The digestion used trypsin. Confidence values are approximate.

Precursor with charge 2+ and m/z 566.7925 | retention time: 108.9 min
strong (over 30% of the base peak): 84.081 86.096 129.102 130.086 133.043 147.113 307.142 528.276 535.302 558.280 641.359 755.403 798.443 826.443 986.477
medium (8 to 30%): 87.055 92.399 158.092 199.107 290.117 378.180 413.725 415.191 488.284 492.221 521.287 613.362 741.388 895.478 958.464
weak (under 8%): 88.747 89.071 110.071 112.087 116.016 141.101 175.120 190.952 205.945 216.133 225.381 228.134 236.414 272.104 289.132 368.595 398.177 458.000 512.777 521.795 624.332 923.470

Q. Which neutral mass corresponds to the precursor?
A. Evaluating 2 × (m/z − 1.00728) gives 1131.570 Da.

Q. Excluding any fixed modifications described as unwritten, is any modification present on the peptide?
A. Yes (carbamidomethylation on C8).

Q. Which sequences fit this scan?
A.
1. REEILNAC[+57.0215]K [firm, 99%]

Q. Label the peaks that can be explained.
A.
imm K-NH3	84.081
imm L/I	86.096
imm N	87.055
imm R-NH3	112.087
y(1)-H2O	129.102
y(1)-NH3	130.086
imm C(cam)	133.043
y(1)	147.113
LN internal	228.134
y(2)-H2O	289.132
y(2)-NH3	290.117
y(2)	307.142
y(3)	378.180
b(7)^2+	413.725
b(3)	415.191
y(4)	492.221
b(4)	528.276
precursor-NH3^2+	558.280
a(5)	613.362
b(5)-NH3	624.332
b(5)	641.359
b(6)	755.403
a(7)	798.443
b(7)	826.443
y(8)-H2O	958.464
b(8)	986.477

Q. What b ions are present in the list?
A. b3, b4, b5, b6, b7 and b8.

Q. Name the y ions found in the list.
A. y1, y2, y3 and y4.

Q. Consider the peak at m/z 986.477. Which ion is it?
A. m/z 986.477 represents b(8), namely the first 8 residues (REEILNAC), charge 1+.